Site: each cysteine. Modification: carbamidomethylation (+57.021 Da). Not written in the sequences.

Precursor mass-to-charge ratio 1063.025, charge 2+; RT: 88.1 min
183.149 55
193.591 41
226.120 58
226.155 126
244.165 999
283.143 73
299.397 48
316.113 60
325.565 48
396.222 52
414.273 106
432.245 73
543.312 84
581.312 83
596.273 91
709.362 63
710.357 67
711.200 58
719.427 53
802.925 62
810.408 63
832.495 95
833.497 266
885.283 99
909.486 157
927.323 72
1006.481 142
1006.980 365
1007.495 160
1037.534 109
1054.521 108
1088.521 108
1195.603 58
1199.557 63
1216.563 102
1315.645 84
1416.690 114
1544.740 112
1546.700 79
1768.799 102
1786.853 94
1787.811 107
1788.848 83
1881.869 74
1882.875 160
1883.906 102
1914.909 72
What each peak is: y2 +PK 244.165, y4 +GI 414.273, y5 +E 543.312, y10 1088.521, y11 +Q 1216.563, y12 +V 1315.645, y13 +T 1416.690, y14 +Q 1544.740, y18 1786.853, y19 +Q 1914.909, y20 2+ +P 1006.481, b4 396.222, b7 +GGA 581.312, b8 +Q 709.362, b9 +T 810.408, b10 +V 909.486, b11 +Q 1037.534, b13 +SA 1195.603, b18 1768.799, b19 +I 1881.869, y2-H2O 226.155, y11-NH3 1199.557, a2 183.149, precursor-NH3 2+ 1054.521, internal PQ 226.120, internal PQG 283.143, internal EEG 316.113, b19 isotope 1882.875
Ranked matches:
1) IPQGGGAQTVQSAEEEEGIPK: almost certain
Chemical formula: C89H145N25O35
Calculated monoisotopic mass: 2124.0335 Da
Explained intensity: 64%
Cleavages seen: 14 of 20
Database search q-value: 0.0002
From protein: Pyruvate carboxylase c-terminal domain (pycA, O67484)
Residues: 553-573
Species: Aquifex aeolicus
Specificity: one end was not made by the enzyme
Order not fixed by the main ion series: G5-A7, S12-A13, P20-K21

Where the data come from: Source organism: Aquifex aeolicus. The sample: strain: VF5; material: cells; medium: SME mineral medium with thiosulfate under H2/CO2; time: late exponential phase; extract: total protein extract (5% SDS), S-Trap digestion. The peptides result from digestion with trypsin. Acquisition details: instrument Q Exactive, fragmentation HCD.